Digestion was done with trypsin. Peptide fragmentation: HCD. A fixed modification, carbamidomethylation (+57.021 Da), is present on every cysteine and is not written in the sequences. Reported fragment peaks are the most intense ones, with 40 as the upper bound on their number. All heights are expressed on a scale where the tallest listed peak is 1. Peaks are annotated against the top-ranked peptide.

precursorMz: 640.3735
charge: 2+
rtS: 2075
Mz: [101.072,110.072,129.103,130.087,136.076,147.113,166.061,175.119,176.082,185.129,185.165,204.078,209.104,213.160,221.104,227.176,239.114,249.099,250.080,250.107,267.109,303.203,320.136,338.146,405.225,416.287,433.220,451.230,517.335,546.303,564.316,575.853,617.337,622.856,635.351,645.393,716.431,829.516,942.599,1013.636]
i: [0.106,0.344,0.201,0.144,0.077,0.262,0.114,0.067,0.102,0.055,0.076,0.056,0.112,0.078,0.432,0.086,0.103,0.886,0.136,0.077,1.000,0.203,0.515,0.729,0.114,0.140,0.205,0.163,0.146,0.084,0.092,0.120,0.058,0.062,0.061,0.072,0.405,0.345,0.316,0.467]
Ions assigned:
147.113 y1
303.203 y3
416.287 y4
517.335 y5
645.393 y6
716.431 y7
829.516 y8
942.599 y9
1013.636 y10
575.853 y11 2+
267.109 b2
338.146 b3
451.230 b4
564.316 b5
635.351 b6
129.103 y1-H2O
130.087 y1-NH3
249.099 b2-H2O
320.136 b3-H2O
433.220 b4-H2O
546.303 b5-H2O
617.337 b6-H2O
239.114 a2
185.129 int AL
209.104 int HA
227.176 int LL
101.072 Q immonium
110.072 H immonium
ID: EHALLAQTLGVK
Probability correct: 99%
PTMs: none
Chemical formula: C57H98N16O17
Matched intensity: 84%
Bonds covered: 10 of 11
Measured neutral mass: 1278.732 Da